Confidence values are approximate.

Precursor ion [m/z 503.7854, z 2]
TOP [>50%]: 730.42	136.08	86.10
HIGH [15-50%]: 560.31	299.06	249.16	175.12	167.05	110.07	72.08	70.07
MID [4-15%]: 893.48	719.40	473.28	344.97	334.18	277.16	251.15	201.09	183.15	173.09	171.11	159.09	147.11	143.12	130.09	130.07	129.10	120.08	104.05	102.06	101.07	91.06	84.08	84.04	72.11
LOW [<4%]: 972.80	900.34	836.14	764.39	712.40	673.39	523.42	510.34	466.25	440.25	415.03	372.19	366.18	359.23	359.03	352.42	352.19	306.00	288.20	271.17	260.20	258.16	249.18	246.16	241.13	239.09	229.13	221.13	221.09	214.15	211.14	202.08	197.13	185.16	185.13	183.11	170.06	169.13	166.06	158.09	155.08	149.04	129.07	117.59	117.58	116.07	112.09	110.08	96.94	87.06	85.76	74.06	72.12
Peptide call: LYGLSNIAR [0.99]
Mods: none; Molecular formula: C45H75N13O13; Calculated mass: 1005.5607 Da; Mass error: -4.4 ppm; Intensity explained: 55%; Measured neutral mass: 1005.556 Da; Order not fixed by the main ion series: N6-I7
Peak assignments:
imm L/I	86.10
imm N	87.06
imm R-NH3	112.09
imm Y	136.08
internal GL-CO	143.12
y1-NH3	158.09
internal GL	171.11
y1	175.12
internal IA	185.13
internal SN	202.08
internal YG	221.09
y2-NH3	229.13
y2	246.16
a2	249.16
b2	277.16
b3	334.18
internal GLSN	372.19
y4	473.28
y5	560.31
y6	673.39
y7	730.42
y8	893.48

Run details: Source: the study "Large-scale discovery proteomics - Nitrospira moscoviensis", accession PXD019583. organism=Nitrospira moscoviensis. Deep discovery proteomics of the nitrite-oxidizing bacterium Nitrospira moscoviensis grown on nitrite in a membrane bioreactor, to confirm expression of a genome-scale metabolic model. A soluble/whole-cell protein digest was split into 8 high pH reversed-phase fractions, and a membrane protein fraction was digested with five protease schemes; each was injected in duplicate. Experimental condition: run type: fraction series; strain: M-1; genome: NZ_CP011801.1; material: cells; medium: NOB mineral salts medium with nitrite; setting: membrane bioreactor, steady state; extract: soluble protein fraction, high pH reversed-phase fractionated; fraction: high pH fraction 8. Proteins were subjected to digestion with trypsin. What were the spectra measured on? Q Exactive.